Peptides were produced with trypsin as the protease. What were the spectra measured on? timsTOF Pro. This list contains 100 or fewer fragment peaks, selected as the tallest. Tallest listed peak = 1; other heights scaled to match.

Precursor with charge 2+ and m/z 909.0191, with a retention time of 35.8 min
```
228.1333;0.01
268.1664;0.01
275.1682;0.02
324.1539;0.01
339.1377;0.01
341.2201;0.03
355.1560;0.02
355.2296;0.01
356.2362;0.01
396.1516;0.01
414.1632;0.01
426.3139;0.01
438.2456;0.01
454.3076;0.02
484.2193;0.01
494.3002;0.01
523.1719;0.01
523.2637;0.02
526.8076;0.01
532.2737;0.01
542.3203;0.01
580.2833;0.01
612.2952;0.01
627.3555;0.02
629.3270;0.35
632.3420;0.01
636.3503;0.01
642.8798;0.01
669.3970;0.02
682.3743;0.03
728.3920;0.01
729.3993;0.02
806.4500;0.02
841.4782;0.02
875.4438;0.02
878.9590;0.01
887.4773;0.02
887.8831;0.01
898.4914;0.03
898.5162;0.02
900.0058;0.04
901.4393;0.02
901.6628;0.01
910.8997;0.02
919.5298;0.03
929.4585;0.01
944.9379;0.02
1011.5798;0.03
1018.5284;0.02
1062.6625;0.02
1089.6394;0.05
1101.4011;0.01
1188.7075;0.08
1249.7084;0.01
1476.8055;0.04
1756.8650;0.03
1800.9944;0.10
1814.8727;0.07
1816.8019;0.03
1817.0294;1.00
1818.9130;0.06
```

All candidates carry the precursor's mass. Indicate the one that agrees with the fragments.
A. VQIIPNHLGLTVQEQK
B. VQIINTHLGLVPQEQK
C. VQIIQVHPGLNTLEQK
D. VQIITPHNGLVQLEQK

The answer is VQIINTHLGLVPQEQK, option B. Looking at matched b and y ions, we get 7 for A, 18 for B, 6 for C and 6 for D.

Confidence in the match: 99%
Fragment assignments: 275.17 (y2) | 532.27 (y4) | 629.33 (y5) | 728.39 (y6) | 841.48 (y7) | 898.49 (y8) | 1011.58 (y9) | 1249.71 (y11) | 682.37 (y12++) | 1476.81 (y13) | 228.13 (b2) | 341.22 (b3) | 454.31 (b4) | 669.40 (b6) | 806.45 (b7) | 919.53 (b8) | 1089.64 (b10) | 1188.71 (b11) | 612.30 (y5-NH3) | 900.01 (precursor-H2O++) | 1817.03 (precursor)